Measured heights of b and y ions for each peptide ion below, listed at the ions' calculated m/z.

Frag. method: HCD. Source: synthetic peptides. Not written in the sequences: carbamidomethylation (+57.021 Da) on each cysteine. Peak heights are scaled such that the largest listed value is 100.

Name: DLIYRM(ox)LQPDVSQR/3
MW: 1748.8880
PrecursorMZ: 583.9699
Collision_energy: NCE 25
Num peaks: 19
175.119 2 y1
229.118 34 b2
342.202 10 b3
351.182 31 y6^2
390.210 5 y3
404.705 3 b6^2
461.247 3 b7^2
489.278 12 y4
525.276 6 b8^2
604.305 5 y5
623.322 6 y10^2
661.367 1 b5
701.358 100 y6
704.854 44 y11^2
761.396 34 y12^2
808.402 5 b6
829.416 3 y7
921.486 9 b7
1049.545 9 b8

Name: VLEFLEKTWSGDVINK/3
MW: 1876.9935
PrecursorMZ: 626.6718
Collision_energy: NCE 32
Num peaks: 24
131.081 2 y2^2
147.113 62 y1
213.160 100 b2
261.156 77 y2
342.202 20 b3
374.240 29 y3
473.308 27 y4
489.271 7 b4
574.309 22 y10^2
588.335 15 y5
617.329 11 b10^2
638.830 19 y11^2
645.357 30 y6
695.372 29 y12^2
731.397 13 b6
732.389 50 y7
768.906 36 y13^2
833.428 74 y14^2
889.970 13 y15^2
918.468 35 y8
960.540 11 b8
1019.516 43 y9
1147.611 17 y10
1276.653 14 y11

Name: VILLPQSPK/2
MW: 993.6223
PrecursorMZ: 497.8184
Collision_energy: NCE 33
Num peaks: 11
147.113 2 y1
213.160 49 b2
244.166 8 y2
278.658 5 y5^2
326.244 18 b3
331.198 19 y3
459.256 3 y4
556.309 100 y5
669.393 27 y6
782.477 65 y7
895.561 5 y8

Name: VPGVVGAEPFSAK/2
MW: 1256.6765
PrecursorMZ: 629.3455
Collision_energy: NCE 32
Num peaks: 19
147.113 8 y1
197.128 16 b2
218.150 7 y2
254.150 100 b3
305.182 12 y3
353.218 64 b4
452.287 10 b5
509.308 1 b6
531.285 4 y11^2
549.303 55 y5
579.811 97 y12^2
678.346 10 y6
709.388 7 b8
749.383 14 y7
806.404 100 y8
905.473 88 y9
1004.541 11 y10
1061.563 45 y11
1158.615 7 y12

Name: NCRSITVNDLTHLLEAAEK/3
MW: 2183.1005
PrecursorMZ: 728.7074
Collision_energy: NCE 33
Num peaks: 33
147.113 100 y1
216.095 8 b3^2
276.155 22 y2
347.193 21 y3
416.211 11 b7^2
418.230 40 y4
455.753 60 y8^2
473.232 6 b8^2
506.277 23 y9^2
530.746 42 b9^2
547.272 40 y5
620.333 6 y11^2
631.298 20 b5
637.812 9 b11^2
660.356 69 y6
677.354 6 y12^2
706.341 68 b12^2
726.888 9 y13^2
732.346 31 b6
762.883 60 b13^2
773.440 62 y7
819.425 45 b14^2
831.414 28 b7
883.946 54 b15^2
910.499 53 y8
919.465 58 b16^2
945.457 9 b8
954.983 11 b17^2
1011.547 40 y9
1019.505 23 b18^2
1060.484 97 b9
1173.568 18 b10
1274.616 41 b11

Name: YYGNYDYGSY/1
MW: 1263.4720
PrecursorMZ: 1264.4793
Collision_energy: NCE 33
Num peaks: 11
182.081 20 y1
269.113 28 y2
326.135 10 y3
327.134 100 b2
384.155 52 b3
489.198 8 y4
498.198 70 b4
604.225 4 y5
661.262 39 b5
776.289 21 b6
939.352 6 b7

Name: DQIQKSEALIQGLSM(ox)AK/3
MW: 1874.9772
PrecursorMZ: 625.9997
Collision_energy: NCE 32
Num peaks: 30
147.113 11 y1
218.150 9 y2
244.093 44 b2
283.154 2 y5^2
357.177 15 b3
365.185 10 y3
375.694 7 y7^2
415.206 3 b7^2
432.236 5 y8^2
450.725 14 b8^2
452.217 30 y4
485.235 9 b4
507.267 6 b9^2
563.809 2 b10^2
565.301 14 y5
613.330 4 b5
622.323 100 y6
656.349 5 b12^2
696.382 3 y13^2
700.362 5 b6
750.381 51 y7
760.411 2 y14^2
816.953 3 y15^2
829.405 9 b7
863.466 21 y8
900.442 47 b8
976.550 2 y9
1013.526 44 b9
1126.610 7 b10
1263.661 2 y12

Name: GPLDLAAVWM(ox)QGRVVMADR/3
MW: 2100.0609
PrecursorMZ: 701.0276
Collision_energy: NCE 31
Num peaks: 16
155.081 45 b2
175.119 22 y1
268.166 18 b3
383.193 33 b4
496.277 11 b5
567.314 5 b6
589.792 6 y10^2
638.351 4 b7
682.832 26 y11^2
732.366 29 y12^2
737.419 1 b8
767.885 63 y13^2
803.403 100 y14^2
859.945 40 y15^2
917.459 67 y16^2
974.001 24 y17^2

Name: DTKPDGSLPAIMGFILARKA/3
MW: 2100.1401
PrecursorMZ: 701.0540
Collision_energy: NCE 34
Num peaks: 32
173.092 3 b3^2
217.082 12 b2
218.150 12 y2
336.232 7 y6^2
345.177 7 b3
374.251 10 y3
409.766 12 y7^2
438.277 20 y8^2
442.230 25 b4
445.288 31 y4
456.227 24 b9^2
491.746 21 b10^2
503.797 28 y9^2
548.288 12 b11^2
557.257 3 b5
558.372 69 y5
560.339 8 y10^2
642.319 10 b13^2
644.384 29 y12^2
671.456 46 y6
772.953 8 y15^2
814.394 40 b8
818.525 26 y7
830.466 3 y16^2
875.546 100 y8
878.993 85 y17^2
982.484 46 b10
1006.587 63 y9
1095.568 16 b11
1119.671 10 y10
1190.708 6 y11
1287.761 22 y12

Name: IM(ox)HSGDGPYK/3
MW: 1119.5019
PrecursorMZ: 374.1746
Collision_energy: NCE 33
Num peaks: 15
147.113 100 y1
204.118 19 y3^2
232.629 5 y4^2
261.127 7 b2
310.176 49 y2
398.186 7 b3
407.229 30 y3
430.698 25 y8^2
464.250 91 y4
504.216 18 y9^2
542.239 5 b5
579.277 20 y5
636.299 41 y6
714.288 30 b7
723.331 91 y7

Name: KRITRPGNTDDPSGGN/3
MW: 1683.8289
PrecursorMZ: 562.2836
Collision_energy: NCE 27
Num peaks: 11
133.061 39 y1
190.082 14 y2
247.104 12 y3
334.136 2 y4
431.188 8 y5
570.318 8 b10^2
627.831 70 b11^2
676.357 8 b12^2
719.873 43 b13^2
748.384 55 b14^2
776.895 100 b15^2

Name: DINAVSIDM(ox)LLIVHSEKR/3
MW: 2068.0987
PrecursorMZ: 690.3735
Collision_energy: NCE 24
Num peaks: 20
175.119 2 y1
229.118 15 b2
303.214 2 y2
343.161 22 b3
414.198 32 b4
434.754 1 y7^2
513.267 9 b5
519.289 2 y4
600.299 2 b6
621.355 2 y10^2
656.347 3 y5
678.869 10 y11^2
735.411 13 y12^2
755.416 4 y6
778.927 100 y13^2
828.461 56 y14^2
863.980 26 y15^2
868.500 2 y7
921.001 46 y16^2
981.584 1 y8

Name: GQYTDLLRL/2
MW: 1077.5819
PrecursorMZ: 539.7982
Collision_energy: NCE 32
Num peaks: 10
132.102 2 y1
186.087 54 b2
288.203 11 y2
349.151 4 b3
401.287 14 y3
450.198 1 b4
514.371 24 y4
629.398 32 y5
730.446 64 y6
893.509 100 y7

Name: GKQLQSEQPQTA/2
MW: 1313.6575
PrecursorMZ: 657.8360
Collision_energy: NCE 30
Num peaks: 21
186.124 15 b2
191.103 40 y2
314.182 10 b3
319.161 5 y3
416.214 100 y4
427.266 19 b4
450.233 6 b8^2
498.759 6 b9^2
544.273 9 y5
555.325 27 b5
562.788 6 b10^2
613.312 16 b11^2
629.325 1 y11^2
642.357 7 b6
760.347 4 y7
771.400 17 b7
888.406 3 y8
899.458 84 b8
996.511 5 b9
1001.490 1 y9
1124.569 19 b10